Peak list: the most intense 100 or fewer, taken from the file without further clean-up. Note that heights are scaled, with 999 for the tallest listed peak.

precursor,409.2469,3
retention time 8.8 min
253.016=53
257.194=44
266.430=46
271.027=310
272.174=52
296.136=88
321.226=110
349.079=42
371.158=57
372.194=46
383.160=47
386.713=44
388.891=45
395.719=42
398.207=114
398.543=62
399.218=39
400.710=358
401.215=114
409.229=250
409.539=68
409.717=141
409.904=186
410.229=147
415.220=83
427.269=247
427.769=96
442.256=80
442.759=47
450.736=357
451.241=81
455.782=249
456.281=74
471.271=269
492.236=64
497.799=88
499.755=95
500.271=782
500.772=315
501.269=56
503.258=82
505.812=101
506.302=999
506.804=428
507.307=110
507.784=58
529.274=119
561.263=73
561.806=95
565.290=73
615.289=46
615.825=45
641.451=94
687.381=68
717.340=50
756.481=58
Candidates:
- TITGPN[+0.9840]KRPLK	0.98
Error: -0.1 ppm
Bond coverage: 5 of 10
Protein: DNA-directed RNA polymerase subunit beta' (rpoC, Q1D7U2)
Protein positions: 316-326
Taxon: Myxococcus xanthus
Measured neutral mass: 1224.719 Da
Order not fixed by the main ion series: T1-I2, K7-K11
Ions assigned: y5 = 641.45 | y5++ = 321.23 | y6 +N[+0.9840] = 756.48 | y7++ +P = 427.27 | y8++ +G = 455.78 | y9++ +T = 506.30 | y9-NH3++ = 497.80 | internal TGPN[+0.9840] = 371.16 | internal GPN[+0.9840]K = 398.21 | y7++ isotope = 427.77 | y8++ isotope = 456.28 | y9++ isotope = 506.80 | y9++ 2nd isotope = 507.31

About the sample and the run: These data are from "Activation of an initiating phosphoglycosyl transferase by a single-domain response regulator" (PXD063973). Sample organism: Myxococcus xanthus DK 1622. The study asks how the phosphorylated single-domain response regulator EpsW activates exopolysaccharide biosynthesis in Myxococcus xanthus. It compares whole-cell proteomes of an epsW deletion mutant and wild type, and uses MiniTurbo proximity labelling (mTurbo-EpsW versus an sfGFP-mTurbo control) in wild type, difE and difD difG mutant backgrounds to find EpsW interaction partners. Conditions of this sample: strain: DK1622 background; material: cells. Enzymatic digestion was performed using trypsin. Data were collected with HCD fragmentation on Orbitrap Exploris 480.